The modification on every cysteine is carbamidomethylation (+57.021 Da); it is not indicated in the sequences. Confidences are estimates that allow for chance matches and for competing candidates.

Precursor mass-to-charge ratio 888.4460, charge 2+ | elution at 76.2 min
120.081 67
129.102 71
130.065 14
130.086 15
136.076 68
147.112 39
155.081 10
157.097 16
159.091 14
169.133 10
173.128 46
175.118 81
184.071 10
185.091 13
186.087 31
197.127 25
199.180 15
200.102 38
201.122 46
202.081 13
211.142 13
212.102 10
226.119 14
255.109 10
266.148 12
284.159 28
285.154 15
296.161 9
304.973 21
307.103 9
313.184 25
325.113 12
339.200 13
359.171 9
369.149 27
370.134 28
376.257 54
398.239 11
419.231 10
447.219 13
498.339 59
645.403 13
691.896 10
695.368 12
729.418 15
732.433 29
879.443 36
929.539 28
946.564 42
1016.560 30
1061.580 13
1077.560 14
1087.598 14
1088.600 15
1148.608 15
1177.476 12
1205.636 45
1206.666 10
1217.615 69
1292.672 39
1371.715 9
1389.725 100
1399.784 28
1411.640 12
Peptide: QGSNPSGSDTLSFPLLR (confidence 0.99)
Chemical formula: C76H122N22O27
Monoisotopic mass: 1774.8850 Da
Precursor error: -4.2 ppm
Share of listed intensity explained: 51%
Measured neutral mass: 1774.877 Da
Peak labels: 120.081 Imm-F; 157.097 internal PS-CO; 173.128 internal LS-CO; 175.118 y1; 184.071 internal SN-H2O; 185.091 internal PS; 186.087 b2; 201.122 internal LS; 202.081 internal SN; 211.142 internal PL; 212.102 internal NP; 255.109 b3-H2O; 369.149 b4-H2O; 370.134 b4-NH3; 498.339 y4; 645.403 y5; 695.368 y13^2; 732.433 y6; 879.443 precursor-H2O^2; 929.539 y8-NH3; 946.564 y8; 1061.580 y9; 1148.608 y10; 1205.636 y11; 1292.672 y12; 1371.715 y13-H2O; 1389.725 y13

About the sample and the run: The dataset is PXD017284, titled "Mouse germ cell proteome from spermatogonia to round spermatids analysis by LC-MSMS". The material is from Mus musculus. Recorded for this sample: material: male germ cells; fraction: fraction 4. Proteins were subjected to digestion with trypsin. Which instrument and fragmentation? Q Exactive HF and HCD.